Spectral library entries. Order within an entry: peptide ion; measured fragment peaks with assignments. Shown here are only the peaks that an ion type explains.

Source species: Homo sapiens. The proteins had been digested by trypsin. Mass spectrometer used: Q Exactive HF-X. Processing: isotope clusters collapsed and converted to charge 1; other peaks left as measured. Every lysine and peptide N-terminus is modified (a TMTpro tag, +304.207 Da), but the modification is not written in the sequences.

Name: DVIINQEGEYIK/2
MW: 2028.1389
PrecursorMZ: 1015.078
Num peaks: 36
136.076 5 Imm-Y
243.109 5 internal-NQ
305.214 30 cleaved tag
350.135 4 internal-GEY
392.247 3 a1
420.242 94 b1
451.321 97 y1
491.316 19 a2
519.310 100 b2
564.405 34 y2
604.399 22 a3
632.395 100 b3
717.484 7 a4
727.469 37 y3
745.478 58 b4
856.510 7 y4
859.521 29 b5
913.533 39 y5
959.586 3 a6
987.579 20 b6
1006.565 6 prec-NH3++
1024.566 4 y6-H2O
1042.576 20 y6
1116.623 22 b7
1153.607 9 y7-NH3
1170.636 9 y7
1173.643 7 b8
1274.694 4 a9
1284.676 25 y8
1302.689 25 b9
1397.761 16 y9
1437.758 4 a10
1465.749 17 b10
1510.843 7 y10
1578.835 8 b11
2029.156 38 prec
Confidence in the match: firm, 99%

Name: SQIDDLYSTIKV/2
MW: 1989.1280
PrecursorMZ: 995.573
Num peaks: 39
136.076 6 Imm-Y
305.214 28 cleaved tag
344.146 5 internal-IDD
364.251 6 a1
392.247 30 b1
472.204 3 internal-QIDD
492.311 8 a2
502.296 7 b2-H2O
507.211 3 internal-DDLY
520.306 37 b2
550.390 55 y2
605.396 10 a3
633.391 19 b3
663.474 22 y3
734.472 5 internal-STIK
748.418 40 b4
764.521 19 y4
845.436 3 b5-H2O
851.554 29 y5
863.445 100 b5
948.534 7 a6
976.529 53 b6
1014.619 16 y6
1111.598 10 a7
1127.702 14 y7
1139.593 34 b7
1208.611 12 b8-H2O
1226.625 14 b8
1242.726 11 y8
1309.663 21 b9-H2O
1327.674 10 b9
1357.756 8 y9
1412.761 3 a10
1422.744 12 b10-H2O
1440.760 7 b10
1470.839 4 y10
1845.069 3 a11
1873.059 11 b11
1990.138 37 prec
Confidence in the match: firm, 99%

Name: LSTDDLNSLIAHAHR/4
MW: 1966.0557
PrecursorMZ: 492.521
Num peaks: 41
110.072 31 Imm-H
158.093 4 y1-NH3
171.077 7 internal-ST-H2O
173.129 14 internal-SL-CO
174.088 7 internal-NS-CO
175.119 39 y1
184.072 5 internal-NS-H2O
189.087 4 internal-ST
201.124 24 internal-SL
202.082 13 internal-NS
203.066 4 internal-DD-CO
209.104 15 internal-AH
217.082 4 internal-TD
228.135 6 internal-LN
231.061 4 internal-DD
295.151 5 y2-NH3
297.156 14 internal-LNS-H2O
305.214 32 cleaved tag
312.178 10 y2
315.167 19 internal-LNS
332.109 3 internal-TDD
366.188 3 y3-NH3
383.215 29 y3
390.304 19 a1
418.299 73 b1
452.759 4 y8++
487.321 29 b2-H2O
505.331 33 b2
520.274 57 y4
574.285 5 y5-NH3
588.369 14 b3-H2O
591.311 100 y5
606.379 8 b3
704.396 71 y6
721.407 12 b4
817.481 17 y7
818.425 5 b5-H2O
836.433 39 b5
904.515 6 y8
1001.530 11 y9-NH3
1018.554 9 y9
Confidence in the match: firm, 99%